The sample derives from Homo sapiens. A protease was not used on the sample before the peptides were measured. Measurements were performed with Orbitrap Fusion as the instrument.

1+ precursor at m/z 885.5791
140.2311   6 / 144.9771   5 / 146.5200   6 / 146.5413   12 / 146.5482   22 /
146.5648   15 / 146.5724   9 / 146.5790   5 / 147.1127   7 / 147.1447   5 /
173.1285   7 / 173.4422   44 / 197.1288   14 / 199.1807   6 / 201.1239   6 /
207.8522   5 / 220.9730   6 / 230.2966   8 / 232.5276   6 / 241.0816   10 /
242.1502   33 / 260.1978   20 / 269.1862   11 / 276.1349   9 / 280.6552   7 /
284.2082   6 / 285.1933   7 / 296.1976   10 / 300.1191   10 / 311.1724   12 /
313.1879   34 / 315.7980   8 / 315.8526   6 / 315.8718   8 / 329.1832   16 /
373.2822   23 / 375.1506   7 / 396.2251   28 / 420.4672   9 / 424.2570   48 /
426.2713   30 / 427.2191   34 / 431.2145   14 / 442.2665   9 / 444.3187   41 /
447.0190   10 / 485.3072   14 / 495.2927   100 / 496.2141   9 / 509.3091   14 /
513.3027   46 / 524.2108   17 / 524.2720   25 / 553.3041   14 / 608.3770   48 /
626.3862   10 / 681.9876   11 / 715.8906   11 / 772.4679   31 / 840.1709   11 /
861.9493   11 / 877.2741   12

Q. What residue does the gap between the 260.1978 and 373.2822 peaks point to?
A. The separation is 113.0844, consistent with leucine or isoleucine (L/I) at residue mass 113.0841.

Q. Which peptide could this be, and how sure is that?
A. TVAGLALIK
Probability correct: 0.95
Alternative assignments: -

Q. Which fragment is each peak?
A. 147.1127 y(1)+, 260.1978 y(2)+, 373.2822 y(3)+, 444.3187 y(4)+, 201.1239 b(2)+, 329.1832 b(4)+, 442.2665 b(5)+, 513.3027 b(6)+, 626.3862 b(7)+, 311.1724 b(4)-H2O+, 424.2570 b(5)-H2O+, 495.2927 b(6)-H2O+, 608.3770 b(7)-H2O+, 173.1285 a(2)+, 485.3072 a(6)+, 242.1502 AGL internal, 313.1879 AGLA internal

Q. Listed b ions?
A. b2, b4, b5, b6 and b7.